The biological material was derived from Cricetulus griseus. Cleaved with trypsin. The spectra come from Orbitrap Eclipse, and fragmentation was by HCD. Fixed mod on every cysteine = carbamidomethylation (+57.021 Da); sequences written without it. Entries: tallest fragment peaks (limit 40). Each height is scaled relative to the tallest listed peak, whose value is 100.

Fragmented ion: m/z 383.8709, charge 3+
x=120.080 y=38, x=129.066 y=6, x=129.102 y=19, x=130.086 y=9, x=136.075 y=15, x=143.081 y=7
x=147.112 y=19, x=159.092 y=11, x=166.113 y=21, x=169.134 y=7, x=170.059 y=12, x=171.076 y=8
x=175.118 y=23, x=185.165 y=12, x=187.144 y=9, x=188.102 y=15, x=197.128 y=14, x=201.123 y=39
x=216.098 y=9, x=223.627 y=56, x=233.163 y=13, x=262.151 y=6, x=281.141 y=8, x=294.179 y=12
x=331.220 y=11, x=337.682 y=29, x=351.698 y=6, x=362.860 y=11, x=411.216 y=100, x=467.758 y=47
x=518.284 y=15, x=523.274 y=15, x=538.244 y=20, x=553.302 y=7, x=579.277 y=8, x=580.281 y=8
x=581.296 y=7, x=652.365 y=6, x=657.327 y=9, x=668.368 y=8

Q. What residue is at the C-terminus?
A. The residue is arginine (R).

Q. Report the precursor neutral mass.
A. 1148.591 Da, i.e. (m/z − 1.00728) × 3.

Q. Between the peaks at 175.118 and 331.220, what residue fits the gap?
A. The spacing of 156.102 matches arginine (R), whose residue mass is 156.101.

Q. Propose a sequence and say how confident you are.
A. NTLFLDDRR
Est. probability: 99%
Competing matches: none found

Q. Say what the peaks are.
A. [(120.080, "F immonium"), (166.113, "y_2++"), (175.118, "y_1+"), (188.102, "a_2+"), (216.098, "b_2+"), (223.627, "y_3++"), (281.141, "y_4++"), (331.220, "y_2+"), (337.682, "y_5++"), (411.216, "y_6++"), (467.758, "y_7++"), (518.284, "y_8++"), (657.327, "y_5-NH3+")]

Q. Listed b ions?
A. b2.

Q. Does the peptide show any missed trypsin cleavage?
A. 1 missed, following R8.